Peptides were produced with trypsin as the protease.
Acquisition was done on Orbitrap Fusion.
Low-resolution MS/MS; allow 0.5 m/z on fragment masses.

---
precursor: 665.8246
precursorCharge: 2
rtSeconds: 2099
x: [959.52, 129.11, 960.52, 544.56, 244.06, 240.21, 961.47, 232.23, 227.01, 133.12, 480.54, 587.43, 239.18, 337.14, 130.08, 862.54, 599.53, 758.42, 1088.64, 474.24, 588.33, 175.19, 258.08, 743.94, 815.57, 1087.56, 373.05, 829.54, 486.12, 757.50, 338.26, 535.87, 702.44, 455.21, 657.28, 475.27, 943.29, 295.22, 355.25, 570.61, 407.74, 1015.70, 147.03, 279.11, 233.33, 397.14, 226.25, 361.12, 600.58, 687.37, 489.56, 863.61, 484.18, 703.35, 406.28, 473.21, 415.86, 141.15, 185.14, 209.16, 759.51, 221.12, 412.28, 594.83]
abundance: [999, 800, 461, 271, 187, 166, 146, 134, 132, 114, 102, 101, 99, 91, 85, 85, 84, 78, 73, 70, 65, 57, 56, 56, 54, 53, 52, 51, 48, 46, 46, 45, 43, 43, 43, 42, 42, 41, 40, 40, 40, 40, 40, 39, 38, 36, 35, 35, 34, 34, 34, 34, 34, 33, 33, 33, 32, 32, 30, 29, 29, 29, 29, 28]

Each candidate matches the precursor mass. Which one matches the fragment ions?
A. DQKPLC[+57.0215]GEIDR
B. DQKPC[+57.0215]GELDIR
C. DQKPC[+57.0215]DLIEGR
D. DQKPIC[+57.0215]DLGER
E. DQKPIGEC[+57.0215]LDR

Final answer: C, DQKPC[+57.0215]DLIEGR.

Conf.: confident, 99%
Fragment ions:
y1	175.19
b2-18	226.25
b2-17	227.01
y2	232.23
b2	244.06
b3-17	355.25
y3	361.12
y4	474.24
y8(2+)	480.54
y9(2+)	544.56
y5	587.43
y10-18(2+)	599.53
y6	702.44
y7	862.54
y7 iso1	863.61
y8	959.52
y8 iso1	960.52
y9	1087.56